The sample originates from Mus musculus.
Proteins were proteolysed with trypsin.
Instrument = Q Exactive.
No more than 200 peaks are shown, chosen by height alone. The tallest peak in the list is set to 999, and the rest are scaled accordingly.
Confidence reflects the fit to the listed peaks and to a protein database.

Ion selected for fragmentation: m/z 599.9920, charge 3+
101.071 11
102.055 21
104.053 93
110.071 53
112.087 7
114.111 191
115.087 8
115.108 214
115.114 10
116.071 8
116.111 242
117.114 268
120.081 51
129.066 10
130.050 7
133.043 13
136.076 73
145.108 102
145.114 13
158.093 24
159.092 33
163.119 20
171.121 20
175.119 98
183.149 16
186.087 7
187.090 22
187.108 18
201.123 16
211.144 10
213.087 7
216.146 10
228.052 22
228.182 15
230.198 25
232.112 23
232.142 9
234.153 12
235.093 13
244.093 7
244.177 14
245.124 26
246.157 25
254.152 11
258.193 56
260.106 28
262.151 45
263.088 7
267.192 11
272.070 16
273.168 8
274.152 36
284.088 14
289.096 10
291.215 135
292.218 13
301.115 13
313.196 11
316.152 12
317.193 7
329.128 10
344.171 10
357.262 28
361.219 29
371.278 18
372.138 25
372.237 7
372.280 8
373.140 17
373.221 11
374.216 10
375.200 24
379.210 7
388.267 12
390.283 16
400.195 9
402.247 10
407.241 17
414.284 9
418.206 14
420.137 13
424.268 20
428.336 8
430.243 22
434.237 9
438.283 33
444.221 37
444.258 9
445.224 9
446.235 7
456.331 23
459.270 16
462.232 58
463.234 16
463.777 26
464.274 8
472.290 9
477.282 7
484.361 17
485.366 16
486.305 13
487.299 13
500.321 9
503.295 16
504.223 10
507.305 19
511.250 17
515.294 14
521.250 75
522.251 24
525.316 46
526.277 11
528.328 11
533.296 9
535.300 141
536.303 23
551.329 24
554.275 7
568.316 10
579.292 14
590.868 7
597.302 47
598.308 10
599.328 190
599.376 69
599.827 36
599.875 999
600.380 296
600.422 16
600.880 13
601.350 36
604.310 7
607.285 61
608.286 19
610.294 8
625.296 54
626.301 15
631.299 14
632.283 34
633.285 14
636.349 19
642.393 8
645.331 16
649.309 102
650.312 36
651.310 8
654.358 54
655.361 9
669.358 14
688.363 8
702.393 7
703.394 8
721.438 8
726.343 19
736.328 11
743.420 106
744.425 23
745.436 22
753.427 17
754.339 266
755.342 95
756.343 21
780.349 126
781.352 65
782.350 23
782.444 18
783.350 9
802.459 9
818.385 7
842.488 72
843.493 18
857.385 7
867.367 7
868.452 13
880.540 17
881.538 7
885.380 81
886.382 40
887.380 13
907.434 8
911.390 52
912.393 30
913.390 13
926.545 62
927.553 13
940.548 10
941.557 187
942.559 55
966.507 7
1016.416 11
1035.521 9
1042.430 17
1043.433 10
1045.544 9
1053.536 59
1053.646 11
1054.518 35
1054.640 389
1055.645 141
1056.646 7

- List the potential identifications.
  [iTRAQ4plex]-VYQPLGQDVESFK[iTRAQ4plex], very high

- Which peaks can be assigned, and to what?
  291.215 y1; 438.283 y2; 525.316 y3; 654.358 y4; 753.427 y5; 868.452 y6; 1053.536 y8; 244.177 b1; 407.241 b2; 535.300 b3; 802.459 b6; 1045.544 b8; 636.349 y4-H2O; 1035.521 y8-H2O; 507.305 a3; 101.071 immonium Q; 102.055 immonium E; 120.081 immonium F; 136.076 immonium Y; 145.108 cleaved tag; 114.111 tag reporter; 115.108 tag reporter; 115.114 tag reporter; 116.111 tag reporter; 117.114 tag reporter; 292.218 y1 M+1; 536.303 b3 M+1; 655.361 y4 M+1

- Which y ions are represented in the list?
  y1, y2, y3, y4, y5, y6 and y8.

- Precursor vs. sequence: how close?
  The theoretical value, m/z 599.9924, yields a relative error of -0.6 ppm.

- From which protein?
  SPATA31 subfamily H member 1 (Spata31h1, A0A1W2P6U8), residues 2450 to 2462.

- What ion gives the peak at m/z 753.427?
  That's y5 at m/z 753.427, in other words the last 5 residues (VESFK), charge 1+.